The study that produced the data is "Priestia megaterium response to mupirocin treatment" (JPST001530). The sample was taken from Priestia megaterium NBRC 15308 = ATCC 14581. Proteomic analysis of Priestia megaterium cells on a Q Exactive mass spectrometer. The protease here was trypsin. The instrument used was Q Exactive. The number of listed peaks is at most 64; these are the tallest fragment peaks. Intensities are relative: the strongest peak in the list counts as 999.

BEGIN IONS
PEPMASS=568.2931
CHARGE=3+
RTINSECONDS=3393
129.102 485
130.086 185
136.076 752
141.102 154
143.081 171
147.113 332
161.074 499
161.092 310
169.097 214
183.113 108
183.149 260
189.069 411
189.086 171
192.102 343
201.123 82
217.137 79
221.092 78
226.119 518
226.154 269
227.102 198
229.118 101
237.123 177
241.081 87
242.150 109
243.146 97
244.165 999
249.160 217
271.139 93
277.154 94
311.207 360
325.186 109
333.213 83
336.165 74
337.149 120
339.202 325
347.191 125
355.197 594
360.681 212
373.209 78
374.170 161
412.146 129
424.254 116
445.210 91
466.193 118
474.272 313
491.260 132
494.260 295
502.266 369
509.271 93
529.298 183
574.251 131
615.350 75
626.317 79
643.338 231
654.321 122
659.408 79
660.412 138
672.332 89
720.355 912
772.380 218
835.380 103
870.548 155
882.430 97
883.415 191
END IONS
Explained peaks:
- 147.113: y1 +K
- 244.165: y2 +P
- 373.209: y3 +E
- 529.298: y5 +GV
- 643.338: y6 +N
- 772.380: y7 +E
- 189.086: b2 +TS
- 129.102: y1-H2O
- 130.086: y1-NH3
- 226.154: y2-H2O
- 355.197: y3-H2O
- 626.317: y6-NH3
- 882.430: y8-H2O
- 883.415: y8-NH3
- 509.271: b6-H2O
- 672.332: b7-H2O
- 161.092: a2
- 226.119: internal PAG
- 242.150: internal AGL
- 271.139: internal NGV
- 339.202: internal PAGL
- 502.266: internal PAGLY
- 615.350: internal PAGLYL
- 136.076: immonium Y
ID: TSPAGLYLQENGVEPK
Estimated probability: 90%
Close rivals: none found
Modifications: none
Elemental formula: C75H119N19O26
Calculated mass: 1701.8574 Da
Share of listed intensity explained: 48%
Cleavages seen: 7 of 15
Source protein: Aconitate hydratase (acnA, A0A0B6AKJ4)
Protein's organism: Priestia megaterium
Measured neutral mass: 1701.857 Da
Apparently also in the isolation window: GMLDPEFAEK [z=2] - b2 189.069, y3 347.191, y4 494.260, y6 720.355, y7 835.380